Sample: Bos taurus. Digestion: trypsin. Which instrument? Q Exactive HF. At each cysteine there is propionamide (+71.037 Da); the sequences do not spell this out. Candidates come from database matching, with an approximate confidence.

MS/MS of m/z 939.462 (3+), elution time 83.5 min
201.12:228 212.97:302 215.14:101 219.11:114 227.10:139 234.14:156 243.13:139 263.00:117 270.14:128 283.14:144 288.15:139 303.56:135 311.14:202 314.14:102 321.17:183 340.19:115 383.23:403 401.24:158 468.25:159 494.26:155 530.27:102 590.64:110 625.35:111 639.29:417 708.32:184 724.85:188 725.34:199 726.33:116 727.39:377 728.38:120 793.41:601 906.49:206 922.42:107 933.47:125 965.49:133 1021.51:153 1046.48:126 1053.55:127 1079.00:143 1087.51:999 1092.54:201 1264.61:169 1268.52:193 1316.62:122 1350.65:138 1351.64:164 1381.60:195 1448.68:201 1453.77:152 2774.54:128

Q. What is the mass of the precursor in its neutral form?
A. Neutral mass = 3 × (m/z − 1.00728) = 2815.364 Da.

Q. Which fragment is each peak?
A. 234.14 [y2], 321.17 [y3], 468.25 [y4], 793.41 [y7], 906.49 [y8], 1021.51 [y9], 1092.54 [y10], 1264.61 [y12], 1351.64 [y13], 1448.68 [y14], 724.85 [y14²⁺], 1087.51 [y21²⁺], 201.12 [b2], 288.15 [b3], 401.24 [b4], 1053.55 [b10], 1079.00 [y21-NH3²⁺], 270.14 [b3-H2O], 383.23 [b4-H2O], 625.35 [b6-H2O], 933.47 [precursor-H2O³⁺], 215.14 [int. LE-CO], 227.10 [int. EP], 243.13 [int. LE], 314.14 [int. PSE], 340.19 [int. LEP], 639.29 [int. PPSELD], 725.34 [y14²⁺ M+1]

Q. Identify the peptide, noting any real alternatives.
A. SISLLEPPSELDSPSGDADLPEVFSSK
Posterior probability: 99%

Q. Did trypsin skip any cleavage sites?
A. None were missed.

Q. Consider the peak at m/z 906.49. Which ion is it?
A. m/z 906.49 is identified as y8, representing the last 8 residues (LPEVFSSK), charge 1+.

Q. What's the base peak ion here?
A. The ion observed at m/z 1087.51 is y21²⁺. It represents the last 21 residues (PPSELDSPSGDADLPEVFSSK), charge 2+.

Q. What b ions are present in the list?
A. b2, b3, b4 and b10.